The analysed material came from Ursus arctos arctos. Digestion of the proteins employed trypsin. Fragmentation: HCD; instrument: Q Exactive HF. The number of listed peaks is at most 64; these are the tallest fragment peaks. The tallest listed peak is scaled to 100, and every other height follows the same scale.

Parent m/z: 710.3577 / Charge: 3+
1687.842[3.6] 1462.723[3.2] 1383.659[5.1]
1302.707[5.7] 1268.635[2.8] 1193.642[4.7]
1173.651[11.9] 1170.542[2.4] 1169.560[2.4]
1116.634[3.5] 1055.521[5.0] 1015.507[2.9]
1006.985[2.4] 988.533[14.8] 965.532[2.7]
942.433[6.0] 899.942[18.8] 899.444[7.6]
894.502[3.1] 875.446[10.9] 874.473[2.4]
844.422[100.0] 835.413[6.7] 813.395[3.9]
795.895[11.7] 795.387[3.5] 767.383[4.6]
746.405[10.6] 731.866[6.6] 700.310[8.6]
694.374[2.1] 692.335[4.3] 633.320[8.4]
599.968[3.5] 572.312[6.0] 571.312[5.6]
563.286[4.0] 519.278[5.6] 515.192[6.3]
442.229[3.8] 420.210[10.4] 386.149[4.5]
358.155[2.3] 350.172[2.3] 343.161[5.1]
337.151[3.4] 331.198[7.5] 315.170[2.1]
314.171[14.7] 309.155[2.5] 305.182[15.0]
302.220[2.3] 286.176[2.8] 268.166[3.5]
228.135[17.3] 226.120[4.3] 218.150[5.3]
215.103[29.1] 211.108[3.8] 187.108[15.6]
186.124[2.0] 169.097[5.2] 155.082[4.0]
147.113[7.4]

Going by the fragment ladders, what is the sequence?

Precursor at m/z 710.3577 and 3+, hence neutral mass 2128.051 Da.

y series, read from the C-terminus, starting from water plus a proton (19.018):
y1 147.113: +128.095 = K
y2 218.150: +71.037 = A
y3 305.182: +87.032 = S
y4 420.210: +115.028 = D
y5 519.278: +99.068 = V
y6 633.320: +114.042 = N
y7 746.405: +113.085 = L/I
y8 875.446: +129.041 = E
y9 988.533: +113.087 = L/I
y10 1116.634: +128.101 = K
y11 1173.651: +57.017 = G
y13 1462.723: +289.072 = a gap (could be C(+57.02) + E, in either order)
y? 1687.842: +225.119 = a gap (could be P + Q, in either order)
MH+ exceeds the last y ion by 441.22, corresponding to a gap (residues unknown)

b series (read from the N-terminus; start 1.007, a proton):
b2 215.103: +214.096 = a gap (could be D + V, in either order)
b3 314.171: +99.068 = V
b4 442.229: +128.058 = Q
b? 1383.659: +941.430 = a gap (residues unknown)

Partial sequence: [214.096 Da]VQ[225.119 Da][289.072 Da]GKLELNVDSAK. L = Leu or Ile.

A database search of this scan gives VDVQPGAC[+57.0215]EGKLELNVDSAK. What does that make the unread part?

VD weighs 214.095, for the gap of 214.096.
PGA weighs 225.111, for the gap of 225.119.
C[+57.0215]E weighs 289.073, for the gap of 289.072.
Whole peptide: calculated 2128.047 Da, measured 2128.051.

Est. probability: 99%
Ions assigned: 147.113 (y1) | 218.150 (y2) | 305.182 (y3) | 420.210 (y4) | 519.278 (y5) | 633.320 (y6) | 746.405 (y7) | 875.446 (y8) | 988.533 (y9) | 1116.634 (y10) | 1173.651 (y11) | 1462.723 (y13) | 731.866 (y13^2) | 767.383 (y14^2) | 795.895 (y15^2) | 1687.842 (y16) | 844.422 (y16^2) | 1015.507 (y19^2) | 215.103 (b2) | 314.171 (b3) | 442.229 (b4) | 1383.659 (b13) | 692.335 (b13^2) | 835.413 (y16-18^2) | 899.444 (y17-18^2) | 899.942 (y17-17^2) | 1006.985 (y19-17^2) | 187.108 (a2) | 286.176 (a3) | 155.082 (int PG) | 186.124 (int GK) | 226.120 (int QP) | 228.135 (int VQ) | 343.161 (int DVQ) | 386.149 (int PGAC[+57.0215]) | 515.192 (int PGAC[+57.0215]E)